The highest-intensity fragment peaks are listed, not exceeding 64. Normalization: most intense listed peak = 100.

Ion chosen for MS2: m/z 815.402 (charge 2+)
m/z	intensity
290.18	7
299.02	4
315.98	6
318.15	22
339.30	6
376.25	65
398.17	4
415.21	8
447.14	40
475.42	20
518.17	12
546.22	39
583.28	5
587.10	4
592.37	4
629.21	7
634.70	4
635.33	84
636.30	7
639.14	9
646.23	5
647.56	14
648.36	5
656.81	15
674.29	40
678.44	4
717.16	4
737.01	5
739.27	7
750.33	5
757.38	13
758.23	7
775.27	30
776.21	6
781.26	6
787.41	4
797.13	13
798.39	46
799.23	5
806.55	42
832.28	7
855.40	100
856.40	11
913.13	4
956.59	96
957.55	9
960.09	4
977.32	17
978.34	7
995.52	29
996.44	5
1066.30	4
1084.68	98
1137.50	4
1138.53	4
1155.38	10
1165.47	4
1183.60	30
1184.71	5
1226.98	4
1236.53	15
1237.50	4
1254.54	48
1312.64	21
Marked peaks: y1 = 376.25, y2 = 475.42, y3 = 635.33, y4 = 798.39, y5 = 855.40, y6 = 956.59, y7 = 1084.68, y8 = 1183.60, y8^2+ = 592.37, y9 = 1312.64, y9^2+ = 656.81, b2 = 318.15, b3 = 447.14, b4 = 546.22, b5 = 674.29, b6 = 775.27, b7 = 832.28, b8 = 995.52, b9 = 1155.38, b10 = 1254.54, b6-H2O = 757.38, b8-H2O = 977.32, b9-H2O = 1137.50, b9-NH3 = 1138.53, b10-H2O = 1236.53, a2 = 290.18, a4 = 518.17, precursor-H2O^2+ = 806.55, y3 13C = 636.30, b6 13C = 776.21, y4 13C = 799.23, y5 13C = 856.40, y6 13C = 957.55, b8 13C = 996.44, y8 13C = 1184.71
Assignment: MWEVQTGYC[+57.0215]VK[+229.1629]
Chance of being right: 99%
Elemental formula: C70[13C]4H113N16[15N]O20S2
Calculated monoisotopic mass: 1628.7894 Da
Backbone bonds with an ion: 9 of 10
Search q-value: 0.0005
Precursor neutral mass: 1628.789 Da
Order not shown by the fragments: M1-W2

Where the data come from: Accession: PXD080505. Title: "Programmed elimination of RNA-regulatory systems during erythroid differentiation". Species listed for the study: Homo sapiens and Mus musculus. Sample conditions: material: sorted blood reticulocytes; method: TMT multiplexed, SPS-MS3 with FAIMS; fraction: BPRP fraction 04. For digestion, trypsin was used. Fragmentation by CID. The fragment scans are low resolution (about ±0.5 m/z).